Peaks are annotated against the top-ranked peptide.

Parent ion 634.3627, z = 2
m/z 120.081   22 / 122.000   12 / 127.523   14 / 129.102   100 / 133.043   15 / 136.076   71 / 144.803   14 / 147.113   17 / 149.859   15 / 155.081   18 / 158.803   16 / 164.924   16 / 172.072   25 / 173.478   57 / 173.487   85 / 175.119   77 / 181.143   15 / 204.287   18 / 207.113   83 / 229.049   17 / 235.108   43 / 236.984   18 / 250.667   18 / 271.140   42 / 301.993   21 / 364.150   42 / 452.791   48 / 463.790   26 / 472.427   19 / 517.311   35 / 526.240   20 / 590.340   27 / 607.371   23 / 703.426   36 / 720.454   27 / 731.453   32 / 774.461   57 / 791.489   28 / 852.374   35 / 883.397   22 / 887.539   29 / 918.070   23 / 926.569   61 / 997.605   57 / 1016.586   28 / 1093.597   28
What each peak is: y1 +R (175.119); y4 +YLR (607.371); y5 +L (720.454); y6 +A (791.489); y7(2+) +L (452.791); y8(2+) +E (517.311); b2 +AY (235.108); b3 +E (364.150); b9 (1093.597); y4-NH3 (590.340); y5-NH3 (703.426); y6-NH3 (774.461); y7-NH3 (887.539); y8-NH3 (1016.586); a2 (207.113); imm. Y (136.076)
Candidate: AYELALYLRR, 99%
Mods: none
Matched intensity: 44%
Backbone bonds with an ion: 6 of 9
Source protein: Isoform IIb of Profilin-2 (PFN2, P35080-2)
Species: Homo sapiens
Observed mass: 1266.711 Da

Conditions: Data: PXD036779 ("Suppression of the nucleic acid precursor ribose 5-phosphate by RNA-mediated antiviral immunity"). Sample from Homo sapiens. Sample details: strain: HEK293 (PKR suppressed); material: cells; time: 48 h after transfection; extract: GFP-Trap pull-down, tryptic digest. The protein sample was treated with trypsin for digestion. What were the spectra measured on? Orbitrap Fusion.